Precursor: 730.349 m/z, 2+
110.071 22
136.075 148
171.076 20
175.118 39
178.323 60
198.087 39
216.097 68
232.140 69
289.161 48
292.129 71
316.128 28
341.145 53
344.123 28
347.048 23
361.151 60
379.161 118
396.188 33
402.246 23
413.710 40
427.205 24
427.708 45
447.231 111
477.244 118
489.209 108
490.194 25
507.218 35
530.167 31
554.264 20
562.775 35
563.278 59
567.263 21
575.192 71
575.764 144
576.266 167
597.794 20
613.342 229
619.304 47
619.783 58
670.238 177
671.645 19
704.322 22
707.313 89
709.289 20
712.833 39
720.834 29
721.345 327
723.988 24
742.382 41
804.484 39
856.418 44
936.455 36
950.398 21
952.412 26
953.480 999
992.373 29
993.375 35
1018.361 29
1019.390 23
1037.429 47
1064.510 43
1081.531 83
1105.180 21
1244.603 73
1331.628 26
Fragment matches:
- y9, 953.480
- prec-H2O(2+), 721.345
- y6, 613.342
- Imm-Y, 136.075
- b3, 379.161
- y9(2+), 477.244
- b4-H2O, 489.209
- y10, 1081.531
- y11, 1244.603
- int(YQ), 292.129
- y2, 232.140
- b2, 216.097
- b3-H2O, 361.151
- int(PNE), 341.145
- y8, 856.418
- y10-NH3, 1064.510
- y7, 742.382
- y1, 175.118
- b2-H2O, 198.087
- y9-NH3, 936.455
- b4, 507.218
- y12, 1331.628
- b4-NH3, 490.194
- y4, 402.246
Possible peptides:
1. QSYQPNEPNGIGR: 0.99
Formula: C61H94N20O22 | Calculated monoisotopic mass: 1458.6852 Da | Cleavages seen: 10 of 12 | Stretches of unproven order: P8-N9, G10-I11

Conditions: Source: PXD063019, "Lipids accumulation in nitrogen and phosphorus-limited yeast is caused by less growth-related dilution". Organisms in this study: Yarrowia lipolytica and Rhodotorula toruloides. Recorded for this sample: strain: IFO0880; material: cells; method: label-free data-dependent acquisition, Orbitrap Fusion Lumos. enzyme=trypsin. Fragmentation by HCD.